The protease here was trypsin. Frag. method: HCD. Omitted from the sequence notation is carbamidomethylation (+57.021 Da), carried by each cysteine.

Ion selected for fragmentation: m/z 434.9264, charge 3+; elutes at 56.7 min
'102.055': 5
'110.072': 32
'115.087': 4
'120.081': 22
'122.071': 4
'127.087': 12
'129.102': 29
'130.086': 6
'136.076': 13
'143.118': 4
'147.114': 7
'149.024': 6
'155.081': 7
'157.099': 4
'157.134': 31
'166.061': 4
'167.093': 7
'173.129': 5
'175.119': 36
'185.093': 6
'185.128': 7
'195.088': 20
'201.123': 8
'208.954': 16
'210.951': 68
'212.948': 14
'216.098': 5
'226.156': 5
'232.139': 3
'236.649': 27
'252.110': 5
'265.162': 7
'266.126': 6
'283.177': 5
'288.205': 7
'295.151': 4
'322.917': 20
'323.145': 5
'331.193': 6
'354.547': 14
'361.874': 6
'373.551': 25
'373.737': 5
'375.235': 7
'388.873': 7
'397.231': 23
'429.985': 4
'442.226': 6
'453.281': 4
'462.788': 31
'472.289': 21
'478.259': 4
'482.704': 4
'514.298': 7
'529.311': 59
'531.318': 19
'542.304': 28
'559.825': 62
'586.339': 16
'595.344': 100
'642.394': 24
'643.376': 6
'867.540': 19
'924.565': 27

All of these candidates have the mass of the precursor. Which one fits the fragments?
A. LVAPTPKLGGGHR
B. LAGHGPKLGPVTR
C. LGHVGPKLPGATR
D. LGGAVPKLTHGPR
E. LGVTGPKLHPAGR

Candidate B.

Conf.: 0.99
Ion assignments:
- imm(H), 110.07
- int(GP-CO), 127.09
- int(GP), 155.08
- a2+, 157.13
- int(GH-CO), 167.09
- int(VT-CO), 173.13
- y1+, 175.12
- b2+, 185.13
- int(GH), 195.09
- int(VT), 201.12
- int(PK), 226.16
- y4++, 236.65
- int(GHG), 252.11
- y5++, 265.16
- int(AGH), 266.13
- int(GPK), 283.18
- int(AGHG), 323.15
- b7++, 331.19
- y10+++, 354.55
- y11+++, 373.55
- y3+, 375.24
- y12+++, 397.23
- y9++, 462.79
- y4+, 472.29
- y5+, 529.31
- y10++, 531.32
- y11++, 559.83
- y12-H2O++, 586.34
- y12++, 595.34
- y6+, 642.39
- b7-H2O+, 643.38
- y8+, 867.54
- y9+, 924.57